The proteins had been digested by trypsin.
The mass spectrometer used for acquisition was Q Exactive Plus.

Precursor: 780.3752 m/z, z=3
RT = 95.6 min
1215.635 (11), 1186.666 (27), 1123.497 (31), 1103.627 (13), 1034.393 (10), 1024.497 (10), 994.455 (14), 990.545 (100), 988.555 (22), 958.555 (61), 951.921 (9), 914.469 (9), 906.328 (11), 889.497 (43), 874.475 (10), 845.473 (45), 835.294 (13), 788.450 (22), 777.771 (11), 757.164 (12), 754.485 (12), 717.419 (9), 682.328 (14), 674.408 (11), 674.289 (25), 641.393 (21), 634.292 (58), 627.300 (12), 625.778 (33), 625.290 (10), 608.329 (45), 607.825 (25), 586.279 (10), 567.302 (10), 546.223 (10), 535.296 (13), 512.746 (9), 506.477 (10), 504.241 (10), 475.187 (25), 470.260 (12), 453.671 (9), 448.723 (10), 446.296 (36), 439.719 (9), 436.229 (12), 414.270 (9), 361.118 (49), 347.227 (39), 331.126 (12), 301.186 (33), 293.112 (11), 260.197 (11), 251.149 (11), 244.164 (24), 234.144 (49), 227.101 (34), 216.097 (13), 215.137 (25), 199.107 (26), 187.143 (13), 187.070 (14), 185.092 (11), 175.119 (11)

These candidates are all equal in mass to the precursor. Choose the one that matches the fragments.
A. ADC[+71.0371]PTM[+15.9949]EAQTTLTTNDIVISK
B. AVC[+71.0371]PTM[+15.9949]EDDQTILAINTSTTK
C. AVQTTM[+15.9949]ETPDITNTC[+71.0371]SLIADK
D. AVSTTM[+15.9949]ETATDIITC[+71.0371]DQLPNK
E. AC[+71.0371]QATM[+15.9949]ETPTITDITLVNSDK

A - ADC[+71.0371]PTM[+15.9949]EAQTTLTTNDIVISK. Matched fragment ions of the b and y series: 13 for A, 0 for B, 0 for C, 2 for D and 1 for E.

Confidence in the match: probable, 85%
Explained peaks: 187.070 is b2, 215.137 is y4-NH3++, 234.144 is y2, 331.126 is internal TND, 347.227 is y3, 361.118 is b3, 446.296 is y4, 475.187 is internal PTM[+15.9949]E, 546.223 is internal PTM[+15.9949]EA, 674.408 is y6, 788.450 is y7, 835.294 is b7, 889.497 is y8, 906.328 is b8, 990.545 is y9, 1034.393 is b9, 1103.627 is y10, 1186.666 is y11-H2O